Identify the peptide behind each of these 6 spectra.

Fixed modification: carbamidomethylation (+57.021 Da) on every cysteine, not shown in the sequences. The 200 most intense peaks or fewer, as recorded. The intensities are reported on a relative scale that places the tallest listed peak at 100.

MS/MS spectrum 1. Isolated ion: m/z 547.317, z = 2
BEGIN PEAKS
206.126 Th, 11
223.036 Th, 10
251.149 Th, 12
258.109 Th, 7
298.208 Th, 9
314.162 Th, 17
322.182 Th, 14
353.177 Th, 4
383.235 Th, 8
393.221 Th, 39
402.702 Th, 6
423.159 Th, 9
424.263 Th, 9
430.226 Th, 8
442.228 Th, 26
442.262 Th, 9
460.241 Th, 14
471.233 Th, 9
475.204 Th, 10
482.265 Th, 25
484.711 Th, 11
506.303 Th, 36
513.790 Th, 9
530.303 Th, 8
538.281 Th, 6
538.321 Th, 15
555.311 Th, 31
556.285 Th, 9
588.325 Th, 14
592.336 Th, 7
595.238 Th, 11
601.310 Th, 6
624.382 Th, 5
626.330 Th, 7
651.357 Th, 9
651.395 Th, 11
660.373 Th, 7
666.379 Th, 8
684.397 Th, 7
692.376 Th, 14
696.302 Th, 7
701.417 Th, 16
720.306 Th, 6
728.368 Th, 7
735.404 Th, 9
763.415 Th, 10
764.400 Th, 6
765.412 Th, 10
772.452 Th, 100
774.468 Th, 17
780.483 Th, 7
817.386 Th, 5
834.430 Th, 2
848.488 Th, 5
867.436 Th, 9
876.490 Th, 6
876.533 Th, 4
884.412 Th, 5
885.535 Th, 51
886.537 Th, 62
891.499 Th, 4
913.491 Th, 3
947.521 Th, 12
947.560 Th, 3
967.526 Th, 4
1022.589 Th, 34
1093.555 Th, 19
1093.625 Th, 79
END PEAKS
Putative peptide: AHIALEQIAK (confidence 99%)
Marked peaks:
298.21 internal IAL
322.18 b3
393.22 b4
430.23 b8-NH3 2+
442.23 internal ALEQ
442.26 y4-NH3
506.30 b5
538.32 parent-H2O 2+
588.33 y5
684.40 y6-NH3
701.42 y6
735.40 a7
763.42 b7
772.45 y7
848.49 a8
876.49 b8
885.54 y8
947.52 b9
1022.59 y9
1093.63 parent

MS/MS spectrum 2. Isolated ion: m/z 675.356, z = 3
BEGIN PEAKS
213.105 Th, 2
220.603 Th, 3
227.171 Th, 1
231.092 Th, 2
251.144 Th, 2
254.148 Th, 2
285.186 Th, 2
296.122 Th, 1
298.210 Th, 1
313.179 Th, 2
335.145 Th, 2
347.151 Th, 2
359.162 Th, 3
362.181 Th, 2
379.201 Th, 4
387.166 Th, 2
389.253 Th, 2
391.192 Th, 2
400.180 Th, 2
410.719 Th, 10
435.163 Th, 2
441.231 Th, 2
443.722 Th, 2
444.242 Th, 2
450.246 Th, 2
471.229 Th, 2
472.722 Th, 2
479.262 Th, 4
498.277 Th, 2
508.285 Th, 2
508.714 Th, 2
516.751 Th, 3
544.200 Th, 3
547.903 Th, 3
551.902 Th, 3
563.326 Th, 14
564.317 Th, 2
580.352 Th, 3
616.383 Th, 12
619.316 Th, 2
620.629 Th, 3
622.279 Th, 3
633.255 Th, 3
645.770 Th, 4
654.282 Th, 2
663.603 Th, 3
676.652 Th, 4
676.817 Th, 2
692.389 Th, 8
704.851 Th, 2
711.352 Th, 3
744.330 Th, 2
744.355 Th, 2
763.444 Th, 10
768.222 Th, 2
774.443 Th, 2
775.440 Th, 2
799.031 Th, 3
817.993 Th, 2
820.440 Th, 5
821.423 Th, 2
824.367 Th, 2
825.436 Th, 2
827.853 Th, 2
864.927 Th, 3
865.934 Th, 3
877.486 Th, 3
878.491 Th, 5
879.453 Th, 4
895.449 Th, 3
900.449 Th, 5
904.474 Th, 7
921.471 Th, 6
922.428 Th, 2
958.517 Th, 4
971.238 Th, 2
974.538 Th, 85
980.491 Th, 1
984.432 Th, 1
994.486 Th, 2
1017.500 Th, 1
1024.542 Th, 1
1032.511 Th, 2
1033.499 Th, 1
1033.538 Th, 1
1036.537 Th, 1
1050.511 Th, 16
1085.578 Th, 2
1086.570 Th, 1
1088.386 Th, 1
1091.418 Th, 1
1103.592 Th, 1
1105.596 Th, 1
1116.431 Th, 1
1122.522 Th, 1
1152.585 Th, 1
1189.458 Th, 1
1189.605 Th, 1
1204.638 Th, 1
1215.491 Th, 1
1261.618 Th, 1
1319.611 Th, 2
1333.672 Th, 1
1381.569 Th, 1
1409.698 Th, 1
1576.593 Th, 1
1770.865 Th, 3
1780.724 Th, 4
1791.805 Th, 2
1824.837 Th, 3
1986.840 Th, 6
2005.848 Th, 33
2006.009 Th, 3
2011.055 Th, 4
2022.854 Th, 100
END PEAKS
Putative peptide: LHQALQETEPNFQVLTR (confidence 99%)
Marked peaks:
362.18 b3-NH3
389.25 y3
410.72 b7 2+
450.25 b4
479.26 y8-NH3 2+
516.75 b9-H2O 2+
563.33 b5
616.38 y5
704.85 b12 2+
763.44 y6
820.44 b7
865.93 b15-H2O 2+
877.49 y7
921.47 b8
974.54 y8
1032.51 b9-H2O
1033.50 b9-NH3
1050.51 b9
1085.58 y9-H2O
1103.59 y9
1204.64 y10
1261.62 b11
1333.67 y11

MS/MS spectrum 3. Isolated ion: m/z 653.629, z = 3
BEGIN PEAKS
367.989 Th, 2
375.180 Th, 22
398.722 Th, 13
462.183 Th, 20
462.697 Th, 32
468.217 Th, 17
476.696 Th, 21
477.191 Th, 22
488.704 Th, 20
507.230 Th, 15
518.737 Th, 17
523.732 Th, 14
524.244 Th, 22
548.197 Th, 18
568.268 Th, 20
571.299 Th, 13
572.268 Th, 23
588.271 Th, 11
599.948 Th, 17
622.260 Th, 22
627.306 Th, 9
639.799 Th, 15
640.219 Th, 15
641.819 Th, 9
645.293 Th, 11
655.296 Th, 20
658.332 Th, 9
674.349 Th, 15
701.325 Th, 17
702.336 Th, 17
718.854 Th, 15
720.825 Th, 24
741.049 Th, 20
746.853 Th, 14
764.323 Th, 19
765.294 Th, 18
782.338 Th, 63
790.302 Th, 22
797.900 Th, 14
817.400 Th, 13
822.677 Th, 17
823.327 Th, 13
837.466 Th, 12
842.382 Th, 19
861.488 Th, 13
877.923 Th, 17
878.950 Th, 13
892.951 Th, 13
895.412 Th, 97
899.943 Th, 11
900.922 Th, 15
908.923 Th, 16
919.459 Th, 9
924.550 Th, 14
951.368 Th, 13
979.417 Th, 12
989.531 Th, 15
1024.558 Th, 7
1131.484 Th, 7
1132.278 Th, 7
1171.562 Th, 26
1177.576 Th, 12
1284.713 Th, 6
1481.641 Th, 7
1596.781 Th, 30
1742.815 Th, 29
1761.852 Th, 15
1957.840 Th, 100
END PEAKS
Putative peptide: CGFTGHQYLLEEGEYR (confidence 90%)
Marked peaks:
507.23 y4-NH3
523.73 b9-H2O 2+
524.24 y4
645.29 b11-NH3 2+
718.85 y11 2+
764.32 y6-H2O
765.29 y6-NH3
782.34 y6
895.41 y7
951.37 b8
1171.56 y9

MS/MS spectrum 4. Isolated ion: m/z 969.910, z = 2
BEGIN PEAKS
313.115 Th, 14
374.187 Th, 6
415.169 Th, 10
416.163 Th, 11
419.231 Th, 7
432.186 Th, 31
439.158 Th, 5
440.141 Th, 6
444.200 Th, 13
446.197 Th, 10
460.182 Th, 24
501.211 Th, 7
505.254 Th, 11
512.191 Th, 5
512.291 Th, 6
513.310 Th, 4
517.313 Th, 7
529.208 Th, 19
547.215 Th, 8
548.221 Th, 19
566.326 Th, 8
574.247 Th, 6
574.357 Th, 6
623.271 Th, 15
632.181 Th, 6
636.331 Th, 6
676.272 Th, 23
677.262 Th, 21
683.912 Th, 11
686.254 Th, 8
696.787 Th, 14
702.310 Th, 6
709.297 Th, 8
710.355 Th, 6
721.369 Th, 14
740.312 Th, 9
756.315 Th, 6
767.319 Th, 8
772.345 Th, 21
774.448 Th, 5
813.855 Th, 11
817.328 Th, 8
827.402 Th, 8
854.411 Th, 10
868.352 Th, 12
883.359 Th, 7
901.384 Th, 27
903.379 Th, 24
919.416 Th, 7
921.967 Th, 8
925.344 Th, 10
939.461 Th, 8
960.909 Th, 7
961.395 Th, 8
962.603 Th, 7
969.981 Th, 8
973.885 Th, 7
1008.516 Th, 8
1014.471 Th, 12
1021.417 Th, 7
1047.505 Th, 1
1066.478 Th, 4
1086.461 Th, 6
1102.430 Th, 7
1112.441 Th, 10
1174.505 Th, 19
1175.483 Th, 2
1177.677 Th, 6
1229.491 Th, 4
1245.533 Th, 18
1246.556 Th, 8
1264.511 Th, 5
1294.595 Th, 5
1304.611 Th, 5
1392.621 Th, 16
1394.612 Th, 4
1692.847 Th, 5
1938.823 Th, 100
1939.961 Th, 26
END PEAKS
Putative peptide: (-17.03)-QSNFSFACLEAQEHCK (confidence 99%)
Marked peaks:
313.12 b3
432.19 a4
444.20 y3
460.18 b4
529.21 b5-H2O
547.22 b5
623.27 y10 2+
676.27 b6-H2O
677.26 b6-NH3
740.31 y12 2+
772.35 y6
813.86 y13 2+
883.36 y7-H2O
901.38 y7
925.34 b8
960.91 parent-H2O 2+
961.40 parent-NH3 2+
1014.47 y8
1021.42 b9-NH3
1174.51 y9
1245.53 y10
1392.62 y11
1938.82 parent

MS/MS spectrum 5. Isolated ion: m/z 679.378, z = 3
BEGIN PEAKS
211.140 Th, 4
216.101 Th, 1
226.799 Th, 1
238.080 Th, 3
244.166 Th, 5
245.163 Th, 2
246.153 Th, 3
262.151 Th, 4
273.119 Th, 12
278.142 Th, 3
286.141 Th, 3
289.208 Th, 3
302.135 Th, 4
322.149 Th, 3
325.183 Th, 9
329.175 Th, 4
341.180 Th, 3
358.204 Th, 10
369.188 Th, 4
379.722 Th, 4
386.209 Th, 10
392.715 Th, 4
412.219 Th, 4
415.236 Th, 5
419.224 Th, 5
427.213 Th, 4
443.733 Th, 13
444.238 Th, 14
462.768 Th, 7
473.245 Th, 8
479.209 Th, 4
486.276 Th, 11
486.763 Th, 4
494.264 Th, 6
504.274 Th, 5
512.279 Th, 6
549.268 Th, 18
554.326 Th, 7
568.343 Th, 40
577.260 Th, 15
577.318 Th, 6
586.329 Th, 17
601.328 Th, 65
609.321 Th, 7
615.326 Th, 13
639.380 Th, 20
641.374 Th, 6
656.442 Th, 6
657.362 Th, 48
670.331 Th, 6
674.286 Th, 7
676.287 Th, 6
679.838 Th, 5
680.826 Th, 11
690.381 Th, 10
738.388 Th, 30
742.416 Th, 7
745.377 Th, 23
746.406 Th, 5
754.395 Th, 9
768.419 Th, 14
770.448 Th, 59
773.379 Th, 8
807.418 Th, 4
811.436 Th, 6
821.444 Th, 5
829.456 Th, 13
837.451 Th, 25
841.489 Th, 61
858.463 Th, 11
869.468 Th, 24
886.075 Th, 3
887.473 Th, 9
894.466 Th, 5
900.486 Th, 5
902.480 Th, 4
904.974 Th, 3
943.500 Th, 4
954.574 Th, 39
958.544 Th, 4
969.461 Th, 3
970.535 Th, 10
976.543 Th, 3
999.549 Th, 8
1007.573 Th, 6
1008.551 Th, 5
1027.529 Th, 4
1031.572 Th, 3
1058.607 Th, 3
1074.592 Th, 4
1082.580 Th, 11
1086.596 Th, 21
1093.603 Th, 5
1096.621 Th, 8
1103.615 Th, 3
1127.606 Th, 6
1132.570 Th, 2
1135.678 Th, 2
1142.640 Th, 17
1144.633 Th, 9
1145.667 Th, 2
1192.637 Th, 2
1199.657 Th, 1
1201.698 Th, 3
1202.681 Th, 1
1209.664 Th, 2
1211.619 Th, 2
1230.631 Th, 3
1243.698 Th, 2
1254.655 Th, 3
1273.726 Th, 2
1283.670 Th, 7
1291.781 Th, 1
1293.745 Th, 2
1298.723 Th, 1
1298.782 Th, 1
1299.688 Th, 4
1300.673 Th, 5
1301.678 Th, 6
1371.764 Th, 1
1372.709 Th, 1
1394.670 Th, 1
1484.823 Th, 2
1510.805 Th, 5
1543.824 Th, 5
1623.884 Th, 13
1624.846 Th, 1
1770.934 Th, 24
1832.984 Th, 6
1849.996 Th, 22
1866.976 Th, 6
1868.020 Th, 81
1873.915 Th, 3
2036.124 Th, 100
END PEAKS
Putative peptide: RTGIGSGLSLSGIVHPELSR (confidence 90%)
Marked peaks:
262.15 y2
358.20 y3-NH3
415.24 b9 2+
419.22 y7 2+
462.77 b10-H2O 2+
486.28 y4-H2O
504.27 y4
601.33 y5
641.37 b14-NH3 2+
738.39 y6
742.42 b8
811.44 b9-H2O
829.46 b9
837.45 y7
1007.57 y9
1086.60 b12
1199.66 b13
1298.72 b14
2036.12 parent

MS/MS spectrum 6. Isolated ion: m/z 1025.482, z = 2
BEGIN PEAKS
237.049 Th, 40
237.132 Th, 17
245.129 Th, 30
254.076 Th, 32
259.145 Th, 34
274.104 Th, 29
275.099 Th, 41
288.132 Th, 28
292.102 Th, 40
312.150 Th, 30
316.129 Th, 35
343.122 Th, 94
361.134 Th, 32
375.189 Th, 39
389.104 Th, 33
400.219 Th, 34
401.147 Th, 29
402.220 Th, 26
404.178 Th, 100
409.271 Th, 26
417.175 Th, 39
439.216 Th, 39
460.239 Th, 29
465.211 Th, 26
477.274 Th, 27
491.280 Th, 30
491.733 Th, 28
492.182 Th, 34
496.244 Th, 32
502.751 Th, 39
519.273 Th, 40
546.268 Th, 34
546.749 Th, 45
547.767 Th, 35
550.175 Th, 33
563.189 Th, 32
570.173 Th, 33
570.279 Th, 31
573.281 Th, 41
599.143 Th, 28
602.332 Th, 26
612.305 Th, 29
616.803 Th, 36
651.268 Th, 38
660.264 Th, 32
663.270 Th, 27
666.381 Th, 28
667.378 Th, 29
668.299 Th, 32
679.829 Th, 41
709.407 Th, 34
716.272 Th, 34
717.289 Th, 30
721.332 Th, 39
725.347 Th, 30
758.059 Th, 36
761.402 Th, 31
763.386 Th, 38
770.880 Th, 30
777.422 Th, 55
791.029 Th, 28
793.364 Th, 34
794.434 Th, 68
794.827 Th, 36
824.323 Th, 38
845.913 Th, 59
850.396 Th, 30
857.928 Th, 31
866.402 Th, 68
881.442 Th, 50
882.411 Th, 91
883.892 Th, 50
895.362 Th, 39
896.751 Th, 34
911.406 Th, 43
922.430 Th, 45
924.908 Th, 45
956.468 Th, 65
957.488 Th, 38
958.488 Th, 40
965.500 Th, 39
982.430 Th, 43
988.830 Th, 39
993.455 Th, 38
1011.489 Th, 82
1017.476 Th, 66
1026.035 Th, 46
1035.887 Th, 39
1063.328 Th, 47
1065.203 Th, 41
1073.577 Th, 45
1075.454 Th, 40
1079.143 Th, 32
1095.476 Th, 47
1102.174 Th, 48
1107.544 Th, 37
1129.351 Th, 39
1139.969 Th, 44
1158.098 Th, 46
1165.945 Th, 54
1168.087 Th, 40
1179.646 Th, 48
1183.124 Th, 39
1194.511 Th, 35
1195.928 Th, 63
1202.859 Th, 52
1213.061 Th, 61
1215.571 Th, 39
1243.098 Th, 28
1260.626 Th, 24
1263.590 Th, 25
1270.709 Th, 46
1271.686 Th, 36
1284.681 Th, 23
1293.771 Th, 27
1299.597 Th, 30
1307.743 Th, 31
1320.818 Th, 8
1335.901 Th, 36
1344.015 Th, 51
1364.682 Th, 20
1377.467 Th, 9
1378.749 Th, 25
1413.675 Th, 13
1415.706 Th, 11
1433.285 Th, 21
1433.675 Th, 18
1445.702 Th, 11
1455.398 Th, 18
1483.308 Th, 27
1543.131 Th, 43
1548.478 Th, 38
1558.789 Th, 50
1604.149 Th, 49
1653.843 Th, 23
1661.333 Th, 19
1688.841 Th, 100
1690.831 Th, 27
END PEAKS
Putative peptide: DSSAMCQSLLYELLYEK (confidence 90%)
Marked peaks:
343.12 b4-H2O
361.13 b4
439.22 y3
492.18 b5
770.88 y12-H2O 2+
794.43 y6
957.49 y7
958.49 y7 iso1
1075.45 b10-H2O
1270.71 y10
1558.79 y12

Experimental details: organism=Mus musculus. Sperm lysed in 8 M urea with protease inhibitors, sonicated, BCA-quantified, trypsin-digested, TMT-labelled; UPLC coupled to timsTOF Pro; MaxQuant search against UniProt mouse. The digesting enzyme was trypsin. The instrument used was timsTOF Pro. The peak lists were processed by MaxQuant, which moves fragments of known charge to their 1+ m/z.